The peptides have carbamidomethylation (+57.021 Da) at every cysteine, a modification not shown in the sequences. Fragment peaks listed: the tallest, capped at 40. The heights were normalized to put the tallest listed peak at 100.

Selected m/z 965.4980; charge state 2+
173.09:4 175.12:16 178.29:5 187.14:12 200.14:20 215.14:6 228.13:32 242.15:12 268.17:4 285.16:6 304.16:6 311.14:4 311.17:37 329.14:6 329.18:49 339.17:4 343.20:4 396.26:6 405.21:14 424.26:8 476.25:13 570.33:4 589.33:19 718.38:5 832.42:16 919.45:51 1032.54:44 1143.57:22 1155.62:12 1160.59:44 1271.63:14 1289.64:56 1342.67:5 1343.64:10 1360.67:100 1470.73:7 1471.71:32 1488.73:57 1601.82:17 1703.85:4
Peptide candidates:
1) K(+27.99)ATLQAEQLSNELATER	high
Error: +0.6 ppm
Protein: Myosin-11 (Myh11, O08638)
Measured neutral mass: 1928.981 Da
Residues the ladder does not order: K1-A2
Assigned peaks: 1360.67 [y12]; 1488.73 [y13]; 1289.64 [y11]; 919.45 [y8]; 329.18 [b3]; 1032.54 [y9]; 1160.59 [y10]; 311.17 [b3-H2O]; 1471.71 [y13-NH3]; 228.13 [b2]; 1143.57 [y10-NH3]; 200.14 [a2]; 589.33 [y5]; 1601.82 [y14]; 175.12 [y1]; 832.42 [y7]; 405.21 [y3]; 1271.63 [y11-H2O]; 476.25 [y4]; 242.15 [internal-LQ]; 187.14 [internal-TL-CO]; 1343.64 [y12-NH3]; 424.26 [b4-H2O]; 1470.73 [y13-H2O]; 215.14 [internal-TL]; 329.14 [internal-QAE]; 304.16 [y2]; 718.38 [y6]; 1342.67 [y12-H2O]; 343.20 [internal-TLQ]; 173.09 [internal-AT]; 570.33 [b5]; 311.14 [internal-QAE-H2O]

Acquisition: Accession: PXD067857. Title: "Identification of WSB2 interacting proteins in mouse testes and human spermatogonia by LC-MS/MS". The study covers Homo sapiens and Mus musculus. Proteins were subjected to digestion with trypsin. Instrument used: Orbitrap Fusion Lumos. These are deconvoluted peaks, so an ion of higher charge, the precursor included, can appear at its 1+ m/z.